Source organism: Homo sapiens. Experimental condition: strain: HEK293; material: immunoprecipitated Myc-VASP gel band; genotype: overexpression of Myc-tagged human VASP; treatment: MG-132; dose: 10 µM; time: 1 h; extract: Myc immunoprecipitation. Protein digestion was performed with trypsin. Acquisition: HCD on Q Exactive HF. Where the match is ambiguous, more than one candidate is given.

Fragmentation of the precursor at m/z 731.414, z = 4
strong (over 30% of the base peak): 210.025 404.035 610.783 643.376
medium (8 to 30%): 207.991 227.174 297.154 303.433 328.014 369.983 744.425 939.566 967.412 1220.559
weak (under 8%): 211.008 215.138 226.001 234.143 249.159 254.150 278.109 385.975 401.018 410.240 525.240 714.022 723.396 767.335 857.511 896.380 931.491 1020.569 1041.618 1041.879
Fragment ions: 227.174: b2 | 234.143: y2 | 297.154: internal PAQ | 410.240: internal PAQI | 643.376: y6 | 744.425: y7 | 857.511: y8 | 1020.569: y9
Top candidate: LIAQKQLEVVHTLDGKEYITPAQISK (60%)
Observed mass: 2921.627 Da